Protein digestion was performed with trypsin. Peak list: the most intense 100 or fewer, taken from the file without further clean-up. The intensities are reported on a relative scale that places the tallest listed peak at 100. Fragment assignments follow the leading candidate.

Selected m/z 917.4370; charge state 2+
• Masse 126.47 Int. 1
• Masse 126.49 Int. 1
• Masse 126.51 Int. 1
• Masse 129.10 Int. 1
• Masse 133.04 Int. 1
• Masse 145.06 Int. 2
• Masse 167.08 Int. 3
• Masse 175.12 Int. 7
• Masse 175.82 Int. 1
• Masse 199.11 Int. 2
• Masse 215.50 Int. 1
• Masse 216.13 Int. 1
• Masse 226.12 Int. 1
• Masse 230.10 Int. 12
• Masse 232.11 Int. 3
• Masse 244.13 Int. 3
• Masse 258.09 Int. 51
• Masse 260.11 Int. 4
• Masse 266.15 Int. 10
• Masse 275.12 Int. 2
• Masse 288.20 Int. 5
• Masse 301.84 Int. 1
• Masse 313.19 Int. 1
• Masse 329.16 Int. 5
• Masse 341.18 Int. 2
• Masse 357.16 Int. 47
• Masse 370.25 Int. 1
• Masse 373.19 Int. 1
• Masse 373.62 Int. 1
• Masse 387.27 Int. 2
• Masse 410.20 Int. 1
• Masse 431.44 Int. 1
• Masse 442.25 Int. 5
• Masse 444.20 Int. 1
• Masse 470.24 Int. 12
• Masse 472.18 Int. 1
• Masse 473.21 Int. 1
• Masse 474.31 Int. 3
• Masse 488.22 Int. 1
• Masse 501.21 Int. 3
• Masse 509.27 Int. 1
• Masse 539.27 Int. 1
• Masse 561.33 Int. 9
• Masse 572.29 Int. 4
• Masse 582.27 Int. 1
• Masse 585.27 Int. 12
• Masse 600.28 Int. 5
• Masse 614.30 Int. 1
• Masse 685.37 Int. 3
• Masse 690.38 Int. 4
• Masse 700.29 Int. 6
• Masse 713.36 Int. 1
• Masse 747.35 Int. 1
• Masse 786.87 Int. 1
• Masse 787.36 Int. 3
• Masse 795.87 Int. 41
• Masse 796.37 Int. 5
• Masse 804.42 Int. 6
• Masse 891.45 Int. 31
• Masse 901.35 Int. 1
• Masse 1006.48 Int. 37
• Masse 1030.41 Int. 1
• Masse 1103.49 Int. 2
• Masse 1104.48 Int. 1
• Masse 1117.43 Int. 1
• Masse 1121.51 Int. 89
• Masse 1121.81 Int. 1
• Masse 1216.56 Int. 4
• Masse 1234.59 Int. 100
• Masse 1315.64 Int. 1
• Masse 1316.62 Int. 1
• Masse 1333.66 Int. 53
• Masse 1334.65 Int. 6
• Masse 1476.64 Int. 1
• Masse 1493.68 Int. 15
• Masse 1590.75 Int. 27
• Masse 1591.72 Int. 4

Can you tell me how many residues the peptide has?
A total of 17 residues.

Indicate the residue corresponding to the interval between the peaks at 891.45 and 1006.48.
The gap amounts to 115.03; the matching residue is aspartate (D) at residue mass 115.03.

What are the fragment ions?
133.04 -> C(cam) immonium, 145.06 -> b2, 175.12 -> y1, 216.13 -> a3, 226.12 -> b3-H2O, 230.10 -> int PC[+57.0215]-CO, 232.11 -> int C[+57.0215]V-CO, 244.13 -> b3, 258.09 -> int PC[+57.0215], 260.11 -> int C[+57.0215]V, 288.20 -> y2, 313.19 -> a4, 341.18 -> b4, 357.16 -> int VPC[+57.0215], 370.25 -> y3-NH3, 373.19 -> int C[+57.0215]VI, 387.27 -> y3, 470.24 -> int PC[+57.0215]VI, 473.21 -> a5, 474.31 -> y4, 488.22 -> int C[+57.0215]VID, 501.21 -> b5, 561.33 -> y5, 572.29 -> a6, 582.27 -> b6-H2O, 585.27 -> int PC[+57.0215]VID, 600.28 -> b6, 685.37 -> a7, 690.38 -> y6, 700.29 -> int PC[+57.0215]VIDD, 713.36 -> b7, 747.35 -> y13++, 786.87 -> y14-H2O++, 787.36 -> y14-NH3++, 795.87 -> y14++, 796.37 -> y14++ M+1, 804.42 -> y7, 891.45 -> y8, 1006.48 -> y9, 1103.49 -> y10-H2O, 1104.48 -> y10-NH3, 1121.51 -> y10, 1234.59 -> y11, 1315.64 -> y12-H2O, 1316.62 -> y12-NH3, 1333.66 -> y12, 1493.68 -> y13, 1590.75 -> y14

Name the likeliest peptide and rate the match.
SGVPC[+57.0215]VIDDSNESSVLR
Probability: 99%
Other contenders: none in contention

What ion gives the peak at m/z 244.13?
Assignment for m/z 244.13: b3, i.e. the first 3 residues (SGV), charge 1+.